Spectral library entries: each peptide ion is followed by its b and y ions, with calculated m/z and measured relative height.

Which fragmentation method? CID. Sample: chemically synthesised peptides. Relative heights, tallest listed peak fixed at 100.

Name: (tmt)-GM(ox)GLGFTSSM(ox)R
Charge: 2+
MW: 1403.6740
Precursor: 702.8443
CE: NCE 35
  597.266:50 = y5
  604.333:100 = b4
  801.356:50 = y7
  808.422:100 = b6
  909.470:100 = b7

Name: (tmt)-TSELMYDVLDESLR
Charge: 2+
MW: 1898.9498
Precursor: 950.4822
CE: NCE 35
  331.218:7 = b1
  375.235:11 = y3
  418.250:4 = b2
  473.746:4 = y8²⁺
  504.278:51 = y4
  547.292:29 = b3
  555.277:3 = y9²⁺
  619.305:8 = y5
  660.377:40 = b4
  677.340:1 = y11²⁺
  732.389:17 = y6
  741.861:1 = y12²⁺
  785.377:18 = y13²⁺
  791.417:37 = b5
  831.457:86 = y7
  954.480:6 = b6
  1069.507:100 = b7
  1109.547:21 = y9
  1168.576:32 = b8
  1240.588:27 = y10
  1281.660:15 = b9
  1353.672:31 = y11
  1396.687:60 = b10
  1482.714:5 = y12
  1525.729:13 = b11
  1569.746:17 = y13
  1612.761:4 = b12
  1725.845:7 = b13

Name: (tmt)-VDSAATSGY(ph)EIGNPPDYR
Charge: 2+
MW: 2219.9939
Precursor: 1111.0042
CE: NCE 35
  329.239:3 = b1
  338.182:38 = y2
  444.266:40 = b2
  453.209:4 = y3
  531.298:9 = b3
  550.262:3 = y4
  602.335:15 = b4
  647.315:100 = y5
  673.372:18 = b5
  761.358:10 = y6
  774.419:15 = b6
  810.341:1 = y14²⁺
  818.379:26 = y7
  861.452:9 = b7
  889.375:1 = y16²⁺
  918.473:4 = b8
  931.463:19 = y8
  946.889:2 = y17²⁺
  1060.506:9 = y9
  1161.503:7 = b9
  1290.545:14 = b10
  1303.535:3 = y10
  1360.557:11 = y11
  1403.629:21 = b11
  1447.589:13 = y12
  1460.651:9 = b12
  1548.637:14 = y13
  1574.694:98 = b13
  1619.674:9 = y14
  1671.746:3 = b14
  1690.711:4 = y15
  1768.799:2 = b15
  1777.743:27 = y16
  1883.826:44 = b16
  1892.770:5 = y17

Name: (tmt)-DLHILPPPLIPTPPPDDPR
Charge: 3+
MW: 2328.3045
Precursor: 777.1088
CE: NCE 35
  272.172:32 = y2
  298.174:1 = b3²⁺
  345.197:1 = b1
  354.716:3 = b4²⁺
  387.199:1 = y3
  397.196:8 = y7²⁺
  411.258:7 = b5²⁺
  447.719:1 = y8²⁺
  458.281:2 = b2
  459.784:5 = b6²⁺
  496.246:18 = y9²⁺
  508.311:2 = b7²⁺
  552.788:2 = y10²⁺
  595.340:4 = b3
  599.278:2 = y5
  613.379:18 = b9²⁺
  657.856:3 = y12²⁺
  669.921:90 = b10²⁺
  696.331:2 = y6
  706.383:5 = y13²⁺
  708.424:7 = b4
  718.447:4 = b11²⁺
  754.909:82 = y14²⁺
  768.971:7 = b12²⁺
  793.384:12 = y7
  811.451:3 = y15²⁺
  821.508:100 = b5
  894.432:2 = y8
  914.550:1 = b15²⁺
  918.561:3 = b6
  936.523:1 = y17²⁺
  972.064:1 = b16²⁺
  991.484:54 = y9
  993.065:26 = y18²⁺
  1015.614:1 = b7
  1029.577:47 = b17²⁺
  1078.104:2 = b18²⁺
  1104.568:2 = y10
  1225.751:2 = b9
  1314.705:1 = y12
  1338.835:18 = b10
  1411.758:2 = y13
  1508.811:2 = y14
  1536.935:2 = b12

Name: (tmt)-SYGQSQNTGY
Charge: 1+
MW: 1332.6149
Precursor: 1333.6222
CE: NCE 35
  480.266:14 = b2
  537.287:11 = b3
  582.252:2 = y5
  665.346:46 = b4
  669.284:3 = y6
  752.378:37 = b5
  797.342:1 = y7
  854.364:5 = y8
  880.436:55 = b6
  994.479:100 = b7
  1017.427:14 = y9
  1095.527:88 = b8
  1152.548:73 = b9

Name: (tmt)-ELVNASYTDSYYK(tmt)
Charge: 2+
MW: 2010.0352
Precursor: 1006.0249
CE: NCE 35
  359.213:26 = b1
  376.276:18 = y1
  472.297:37 = b2
  503.258:2 = y6²⁺
  539.339:15 = y2
  571.365:40 = b3
  685.408:39 = b4
  702.402:12 = y3
  756.445:31 = b5
  789.434:100 = y4
  826.922:1 = y12²⁺
  843.477:16 = b6
  904.461:15 = y5
  1107.588:11 = b8
  1168.572:24 = y7
  1222.615:59 = b9
  1255.604:34 = y8
  1309.647:6 = b10
  1326.641:22 = y9
  1440.684:34 = y10
  1472.711:7 = b11
  1539.753:16 = y11
  1635.774:6 = b12
  1652.837:6 = y12

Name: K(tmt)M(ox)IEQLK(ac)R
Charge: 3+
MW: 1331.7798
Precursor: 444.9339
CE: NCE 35
  175.119:24 = y1
  229.658:5 = y3²⁺
  253.154:13 = b2²⁺
  293.687:6 = y4²⁺
  309.696:36 = b3²⁺
  345.224:30 = y2
  374.217:87 = b4²⁺
  414.751:48 = y6²⁺
  438.247:81 = b5²⁺
  458.309:37 = y3
  488.268:13 = y7²⁺
  494.789:25 = b6²⁺
  505.301:81 = b2
  579.841:78 = b7²⁺
  586.367:100 = y4
  618.385:21 = b3
  715.410:26 = y5
  747.427:5 = b4
  828.494:16 = y6

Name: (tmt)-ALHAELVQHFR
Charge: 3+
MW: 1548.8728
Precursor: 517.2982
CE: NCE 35
  175.119:4 = y1
  230.127:4 = y3²⁺
  276.179:32 = b3²⁺
  294.156:2 = y4²⁺
  301.207:4 = b1
  311.697:25 = b4²⁺
  322.187:13 = y2
  343.690:4 = y5²⁺
  376.219:86 = b5²⁺
  400.232:12 = y6²⁺
  414.291:22 = b2
  432.761:100 = b6²⁺
  459.246:24 = y3
  464.754:4 = y7²⁺
  482.295:15 = b7²⁺
  500.272:17 = y8²⁺
  546.324:13 = b8²⁺
  551.350:25 = b3
  568.802:2 = y9²⁺
  587.305:45 = y4
  614.854:9 = b9²⁺
  622.387:5 = b4
  625.344:1 = y10²⁺
  686.373:34 = y5
  688.388:12 = b10²⁺
  751.430:7 = b5
  799.457:20 = y6
  864.514:3 = b6
  928.500:10 = y7
  963.582:3 = b7
  999.537:4 = y8
  1091.641:2 = b8

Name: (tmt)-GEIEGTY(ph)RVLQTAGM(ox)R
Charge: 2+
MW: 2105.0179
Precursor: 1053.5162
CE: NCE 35
  379.176:4 = y3
  416.234:29 = b2
  450.213:8 = y4
  529.318:21 = b3
  551.261:12 = y5
  645.805:6 = y10²⁺
  657.818:6 = b9²⁺
  658.361:100 = b4
  679.319:13 = y6
  715.382:4 = b5
  724.839:3 = y12²⁺
  778.390:4 = b11²⁺
  789.361:4 = y13²⁺
  792.403:12 = y7
  816.430:11 = b6
  828.913:5 = b12²⁺
  845.903:11 = y14²⁺
  864.432:4 = b13²⁺
  891.472:13 = y8
  892.943:10 = b14²⁺
  910.424:4 = y15²⁺
  966.460:20 = b15²⁺
  1047.573:2 = y9
  1059.460:2 = b7
  1215.561:11 = b8
  1290.602:7 = y10
  1314.629:13 = b9
  1391.650:2 = y11
  1427.713:17 = b10
  1448.672:69 = y12
  1555.772:20 = b11
  1577.714:5 = y13
  1656.820:7 = b12
  1690.798:8 = y14
  1727.857:6 = b13
  1784.878:4 = b14
  1819.841:4 = y15
  1931.914:9 = b15

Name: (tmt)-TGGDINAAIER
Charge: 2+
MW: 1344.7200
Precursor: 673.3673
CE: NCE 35
  304.162:3 = y2
  331.218:7 = b1
  337.185:4 = y6²⁺
  388.239:4 = b2
  417.246:5 = y3
  445.261:2 = b3
  479.751:1 = y9²⁺
  488.283:9 = y4
  508.262:1 = y10²⁺
  559.320:11 = y5
  560.288:100 = b4
  786.447:93 = y7
  787.415:47 = b6
  858.452:15 = b7
  901.474:3 = y8
  929.489:34 = b8
  958.495:7 = y9
  1015.517:26 = y10
  1042.573:16 = b9
  1171.616:35 = b10

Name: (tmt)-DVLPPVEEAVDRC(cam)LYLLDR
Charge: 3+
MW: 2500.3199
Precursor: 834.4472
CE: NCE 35
  290.146:1 = y2
  345.197:18 = b1
  403.230:2 = y3
  444.266:22 = b2
  516.314:4 = y4
  554.800:44 = y8²⁺
  557.350:47 = b3
  612.314:2 = y9²⁺
  654.402:5 = b4
  679.377:6 = y5
  697.366:17 = y11²⁺
  751.455:1 = b5
  761.888:15 = y12²⁺
  775.425:4 = b12²⁺
  792.461:5 = y6
  850.524:6 = b6
  855.440:3 = b13²⁺
  875.943:1 = y14²⁺
  911.982:10 = b14²⁺
  924.470:3 = y15²⁺
  952.492:9 = y7
  972.996:46 = y16²⁺
  979.566:9 = b7
  993.514:16 = b15²⁺
  1029.538:19 = y17²⁺
  1050.056:20 = b16²⁺
  1079.072:30 = y18²⁺
  1106.598:10 = b17²⁺
  1108.609:9 = b8
  1164.111:100 = b18²⁺
  1179.646:3 = b9
  1278.714:2 = b10
  1393.741:16 = b11

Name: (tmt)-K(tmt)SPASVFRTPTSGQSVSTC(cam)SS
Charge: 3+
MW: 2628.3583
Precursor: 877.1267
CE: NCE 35
  337.734:1 = b2²⁺
  353.113:5 = y3
  386.260:1 = b3²⁺
  421.779:2 = b4²⁺
  454.160:2 = y4
  465.295:3 = b5²⁺
  514.829:3 = b6²⁺
  541.192:5 = y5
  587.428:5 = b1
  588.363:5 = b7²⁺
  640.261:3 = y6
  666.414:15 = b8²⁺
  674.460:3 = b2
  716.937:10 = b9²⁺
  727.293:5 = y7
  727.831:4 = y14²⁺
  765.464:11 = b10²⁺
  771.513:3 = b3
  801.365:7 = y15²⁺
  815.988:12 = b11²⁺
  842.550:18 = b4
  850.899:9 = y16²⁺
  855.351:15 = y8
  859.504:16 = b12²⁺
  888.014:6 = b13²⁺
  912.373:2 = y9
  929.582:2 = b5
  952.044:38 = b14²⁺
  978.460:3 = y19²⁺
  995.560:47 = b15²⁺
  999.405:2 = y10
  1021.976:1 = y20²⁺
  1028.651:3 = b6
  1045.094:100 = b16²⁺
  1088.610:47 = b17²⁺
  1139.134:29 = b18²⁺
  1175.719:2 = b7
  1197.505:5 = y12
  1219.149:6 = b19²⁺
  1262.665:1 = b20²⁺
  1298.553:2 = y13
  1601.722:2 = y15

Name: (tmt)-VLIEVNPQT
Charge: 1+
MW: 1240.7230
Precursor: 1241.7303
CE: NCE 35
  442.323:11 = b2
  555.407:16 = b3
  684.449:44 = b4
  783.518:48 = b5
  897.561:100 = b6
  913.499:1 = y8
  994.613:4 = b7
  1122.672:18 = b8

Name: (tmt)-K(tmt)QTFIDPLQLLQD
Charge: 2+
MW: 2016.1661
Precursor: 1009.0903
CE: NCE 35
  587.428:4 = b1
  596.361:63 = b6²⁺
  616.330:2 = y5
  644.887:3 = b7²⁺
  701.429:11 = b8²⁺
  715.487:4 = b2
  765.458:52 = b9²⁺
  816.534:3 = b3
  822.000:100 = b10²⁺
  826.467:27 = y7
  878.542:63 = b11²⁺
  941.494:6 = y8
  942.572:62 = b12²⁺
  963.603:7 = b4
  1076.687:19 = b5
  1191.714:98 = b6
  1401.851:9 = b8
  1529.909:6 = b9
  1642.993:4 = b10
  1756.077:2 = b11